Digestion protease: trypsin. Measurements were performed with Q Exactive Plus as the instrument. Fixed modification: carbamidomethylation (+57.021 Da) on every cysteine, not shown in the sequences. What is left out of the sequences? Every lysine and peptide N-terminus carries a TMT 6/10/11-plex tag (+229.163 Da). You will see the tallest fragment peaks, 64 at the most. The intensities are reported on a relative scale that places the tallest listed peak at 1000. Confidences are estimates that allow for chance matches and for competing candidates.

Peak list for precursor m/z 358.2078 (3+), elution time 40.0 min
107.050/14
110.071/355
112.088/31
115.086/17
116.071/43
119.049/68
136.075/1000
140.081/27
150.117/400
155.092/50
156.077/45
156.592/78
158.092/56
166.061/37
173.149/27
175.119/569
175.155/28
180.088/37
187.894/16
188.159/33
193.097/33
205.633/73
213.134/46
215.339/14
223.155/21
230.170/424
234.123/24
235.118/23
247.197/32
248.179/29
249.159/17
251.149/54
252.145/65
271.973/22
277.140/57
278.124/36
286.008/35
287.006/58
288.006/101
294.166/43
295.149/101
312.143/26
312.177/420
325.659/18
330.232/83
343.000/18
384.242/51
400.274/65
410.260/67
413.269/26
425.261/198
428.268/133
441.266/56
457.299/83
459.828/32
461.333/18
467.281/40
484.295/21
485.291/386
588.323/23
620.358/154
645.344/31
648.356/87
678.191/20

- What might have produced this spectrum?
  PTGYIHR (probable, 95%)

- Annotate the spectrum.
  110.071 (imm H); 112.088 (imm R-NH3); 136.075 (imm Y); 156.592 (y2++); 158.092 (y1-NH3); 175.119 (y1); 213.134 (y3++); 223.155 (internal-IH-CO); 230.170 (intact tag); 251.149 (internal-IH); 294.166 (y2-H2O); 295.149 (y2-NH3); 312.177 (y2); 400.274 (a2); 410.260 (b2-H2O); 425.261 (y3); 428.268 (b2); 457.299 (a3); 467.281 (b3-H2O); 485.291 (b3); 588.323 (y4); 620.358 (a4); 645.344 (y5); 648.356 (b4)

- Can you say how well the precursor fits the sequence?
  Compared with the calculated m/z (358.2082), the error amounts to -1.2 ppm.